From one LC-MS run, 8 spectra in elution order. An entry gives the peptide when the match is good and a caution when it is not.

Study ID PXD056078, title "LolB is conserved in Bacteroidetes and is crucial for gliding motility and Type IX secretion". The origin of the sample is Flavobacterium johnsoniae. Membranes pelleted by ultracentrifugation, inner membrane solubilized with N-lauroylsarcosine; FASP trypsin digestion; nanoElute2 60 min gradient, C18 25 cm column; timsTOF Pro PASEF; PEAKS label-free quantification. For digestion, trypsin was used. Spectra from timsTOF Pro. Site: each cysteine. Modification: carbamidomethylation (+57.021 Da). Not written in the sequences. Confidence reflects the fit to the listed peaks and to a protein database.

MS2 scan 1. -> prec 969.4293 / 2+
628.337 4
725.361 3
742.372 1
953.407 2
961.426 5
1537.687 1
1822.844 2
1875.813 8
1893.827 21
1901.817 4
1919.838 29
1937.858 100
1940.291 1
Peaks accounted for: y6 (628.337), y7 +N (742.372), y18 (1822.844), y7-NH3 (725.361), parent (1937.858)
Proposed peptide: DGLDVNSNNAATNPNGVNK + an aluminium ion in place of three protons (+23.958 Da) (site open)
Confidence: 0.40

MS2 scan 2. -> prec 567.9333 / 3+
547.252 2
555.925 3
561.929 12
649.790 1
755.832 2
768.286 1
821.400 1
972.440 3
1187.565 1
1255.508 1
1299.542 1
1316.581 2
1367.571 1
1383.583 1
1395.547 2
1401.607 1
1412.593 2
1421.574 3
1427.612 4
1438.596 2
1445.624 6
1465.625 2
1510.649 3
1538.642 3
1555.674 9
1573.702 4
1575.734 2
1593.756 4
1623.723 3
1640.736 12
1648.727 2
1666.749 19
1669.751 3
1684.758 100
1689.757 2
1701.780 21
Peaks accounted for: y11 (1316.581), y12 +E (1445.624), b6 (768.286), b13 (1555.674), y11-H2O²⁺ (649.790), y12-H2O (1427.612), b12-H2O (1438.596), b13-NH3 (1538.642), parent-H2O³⁺ (561.929), parent (1701.780)
Proposed peptide: QKETQDLLNSCTVK plus a potassium ion in place of a proton (+37.956 Da), site not determined
Confidence: 0.40

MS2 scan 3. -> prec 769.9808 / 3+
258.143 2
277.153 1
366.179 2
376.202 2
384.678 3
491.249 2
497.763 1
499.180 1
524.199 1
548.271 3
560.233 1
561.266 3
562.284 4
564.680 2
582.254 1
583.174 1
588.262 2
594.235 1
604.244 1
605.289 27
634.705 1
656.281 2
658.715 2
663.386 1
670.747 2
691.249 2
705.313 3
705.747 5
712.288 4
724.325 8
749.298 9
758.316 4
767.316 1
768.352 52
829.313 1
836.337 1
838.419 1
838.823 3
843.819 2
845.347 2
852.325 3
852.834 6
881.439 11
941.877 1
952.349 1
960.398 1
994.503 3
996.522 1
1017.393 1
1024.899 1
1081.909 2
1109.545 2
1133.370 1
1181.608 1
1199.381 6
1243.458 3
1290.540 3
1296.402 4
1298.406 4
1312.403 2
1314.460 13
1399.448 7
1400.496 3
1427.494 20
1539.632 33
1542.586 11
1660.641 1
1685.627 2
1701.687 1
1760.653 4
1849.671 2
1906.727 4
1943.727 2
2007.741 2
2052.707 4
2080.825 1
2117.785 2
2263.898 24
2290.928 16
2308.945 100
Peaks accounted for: y4 (491.249), y5 +G (548.271), y6 +G (605.289), y7 +Y (768.352), y7²⁺ (384.678), y8 +I (881.439), y9 +L (994.503), y9²⁺ (497.763), y10 +D (1109.545), b3 +LDH (366.179), b5 +SE (582.254), b10²⁺ (564.680), b11 +A (1199.381), b13 +DL (1427.494), b15²⁺ +IY (852.325), b16 +G (1760.653), b19²⁺ +GDT (1017.393), y2-NH3 (258.143), y6-NH3 (588.262), b12-H2O (1296.402), b15-H2O (1685.627)
Proposed peptide: LDHSEGSFDSADLIYGGDTQK and an iron(III) ion in place of three protons (+52.911 Da), position not fixed by the fragments
Confidence: 0.90

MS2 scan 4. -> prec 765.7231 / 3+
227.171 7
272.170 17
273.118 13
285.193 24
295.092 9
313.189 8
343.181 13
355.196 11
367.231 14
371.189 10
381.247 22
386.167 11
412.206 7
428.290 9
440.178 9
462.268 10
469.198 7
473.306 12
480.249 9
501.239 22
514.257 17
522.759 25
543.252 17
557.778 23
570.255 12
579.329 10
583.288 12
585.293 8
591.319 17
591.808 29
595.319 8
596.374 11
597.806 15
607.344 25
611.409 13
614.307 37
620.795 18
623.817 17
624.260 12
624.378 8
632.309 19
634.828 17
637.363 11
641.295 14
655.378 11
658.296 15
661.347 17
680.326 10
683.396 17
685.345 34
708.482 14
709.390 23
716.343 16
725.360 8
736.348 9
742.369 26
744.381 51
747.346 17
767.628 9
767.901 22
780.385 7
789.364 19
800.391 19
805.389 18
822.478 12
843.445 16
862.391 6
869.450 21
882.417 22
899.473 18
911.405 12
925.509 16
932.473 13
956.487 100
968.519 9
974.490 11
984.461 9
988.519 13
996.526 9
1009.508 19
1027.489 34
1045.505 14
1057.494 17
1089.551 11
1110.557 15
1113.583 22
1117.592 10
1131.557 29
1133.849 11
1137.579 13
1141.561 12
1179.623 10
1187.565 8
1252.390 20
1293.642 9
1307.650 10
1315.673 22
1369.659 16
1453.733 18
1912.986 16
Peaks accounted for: y2 +PR (272.170), y4 +ND (501.239), y8 (899.473), y9 +G (956.487), y10²⁺ +A (514.257), y11²⁺ +S (557.778), y21³⁺ (685.345), b4 (313.189), b7 +PLT (624.378), b11 (996.526), b12 +N (1110.557), b17 (1453.733), y6-H2O (725.360), y8-NH3 (882.417), y10-H2O (1009.508), a4 (285.193), a7 (596.374)
Proposed peptide: AGIAPLTTDGVNASAGGVQ[+0.9840]INDPR
Confidence: 0.80

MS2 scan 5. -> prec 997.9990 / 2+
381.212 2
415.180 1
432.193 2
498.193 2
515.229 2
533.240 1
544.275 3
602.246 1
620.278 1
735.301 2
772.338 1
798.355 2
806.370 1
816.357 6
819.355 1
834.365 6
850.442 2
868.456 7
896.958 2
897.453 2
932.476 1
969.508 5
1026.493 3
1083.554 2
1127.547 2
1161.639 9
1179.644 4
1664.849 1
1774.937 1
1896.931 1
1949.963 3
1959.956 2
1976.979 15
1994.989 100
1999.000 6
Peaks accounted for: y3 +SFK (381.212), y4 +Y (544.275), y8 (868.456), y9 +T (969.508), y11 +PI (1179.644), y16 (1664.849), y17²⁺ +Q (896.958), y18²⁺ +A (932.476), b4 (432.193), b5 +T (533.240), b6 +S (620.278), b8 +D[-18.0106]V (816.357), b10 +PI (1026.493), b11 +T (1127.547), y8-H2O (850.442), y11-H2O (1161.639), b5-H2O (515.229), b8-H2O (798.355), parent (1994.989), y17²⁺+i (897.453)
Proposed peptide: MAQTTSD[-18.0106]VPITPAGVYSFK
Confidence: 0.25
Next best: MAQTTSDVPIT[-18.0106]PAGVYSFK - 0.10; MAQTTS[-18.0106]DVPITPAGVYSFK - 0.05
Localization is not certain.

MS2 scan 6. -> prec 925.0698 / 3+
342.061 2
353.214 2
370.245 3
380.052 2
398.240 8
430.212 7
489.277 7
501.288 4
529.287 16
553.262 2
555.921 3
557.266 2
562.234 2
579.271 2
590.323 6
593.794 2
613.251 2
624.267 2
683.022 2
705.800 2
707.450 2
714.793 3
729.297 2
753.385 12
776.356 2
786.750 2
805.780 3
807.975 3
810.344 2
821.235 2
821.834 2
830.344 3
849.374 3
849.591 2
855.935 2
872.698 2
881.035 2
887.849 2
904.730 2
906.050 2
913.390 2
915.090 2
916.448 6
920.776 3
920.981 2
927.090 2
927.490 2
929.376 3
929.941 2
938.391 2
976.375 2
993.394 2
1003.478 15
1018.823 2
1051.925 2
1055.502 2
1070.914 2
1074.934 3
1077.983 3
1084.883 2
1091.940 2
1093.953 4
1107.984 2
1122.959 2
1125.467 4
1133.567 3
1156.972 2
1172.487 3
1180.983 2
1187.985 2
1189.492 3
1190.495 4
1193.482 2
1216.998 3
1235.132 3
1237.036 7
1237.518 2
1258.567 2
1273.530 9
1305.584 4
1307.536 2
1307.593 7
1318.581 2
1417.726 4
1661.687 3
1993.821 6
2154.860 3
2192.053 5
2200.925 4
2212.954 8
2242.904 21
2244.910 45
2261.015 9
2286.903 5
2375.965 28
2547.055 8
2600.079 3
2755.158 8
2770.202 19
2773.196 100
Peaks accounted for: y5 (489.277), y6 +T (590.323), y7 +Y (753.385), y8 +Y (916.448), y9 +S (1003.478), y21 (2244.910), y21²⁺ (1122.959), y22 +M (2375.965), y24²⁺ +AV (1273.530), b4 (398.240), b5 +M (529.287), y10-H2O²⁺ (557.266), b12-H2O (1190.495), a4 (370.245), parent (2773.196)
Proposed peptide: INAVMPDGTAVTTM[+15.9949]DAQSYYTTVGGR plus a calcium ion in place of two protons (+37.947 Da), site not determined
Confidence: 0.40

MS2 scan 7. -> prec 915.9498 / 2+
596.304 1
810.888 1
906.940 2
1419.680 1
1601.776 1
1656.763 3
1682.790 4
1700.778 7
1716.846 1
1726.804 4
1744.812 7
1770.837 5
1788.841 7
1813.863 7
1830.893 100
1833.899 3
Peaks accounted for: y12 (1419.680), y15 +PTV (1716.846), y14-H2O (1601.776), b6-H2O (596.304), parent-H2O²⁺ (906.940), parent (1830.893)
Proposed peptide: NPTVTTPEFLFTNAEK and a sodium ion in place of a proton (+21.982 Da), position not fixed by the fragments
Confidence: 0.40

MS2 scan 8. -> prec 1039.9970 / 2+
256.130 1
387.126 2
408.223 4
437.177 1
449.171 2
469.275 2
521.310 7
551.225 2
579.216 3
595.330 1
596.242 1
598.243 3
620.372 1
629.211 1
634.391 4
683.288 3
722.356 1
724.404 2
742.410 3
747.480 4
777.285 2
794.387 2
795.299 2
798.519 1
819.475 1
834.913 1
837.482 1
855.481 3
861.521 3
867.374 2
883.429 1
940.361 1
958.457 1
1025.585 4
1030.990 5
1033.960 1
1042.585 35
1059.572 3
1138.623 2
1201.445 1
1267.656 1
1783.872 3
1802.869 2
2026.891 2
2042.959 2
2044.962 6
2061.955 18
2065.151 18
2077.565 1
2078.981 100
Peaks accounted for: y3 +NFK (408.223), y4 +L (521.310), y5 +L (634.391), y6 +L (747.480), y7 +N (861.521), y9 +NY (1138.623), y10 +Q[+0.9840] (1267.656), y16²⁺ (958.457), b4 (449.171), b5 +F (596.242), b6 +S (683.288), y15-H2O (1783.872), b5-NH3 (579.216), b7-NH3 (795.299), b10-NH3 (1201.445), parent-H2O²⁺ (1030.990), parent (2078.981)
Proposed peptide: YNGNFSEQ[+0.9840]NYNLLLNFK
Confidence: 0.90
Next best: YNGNFSEQN[+0.9840]YNLLLNFK - 0.05
Localization is not certain.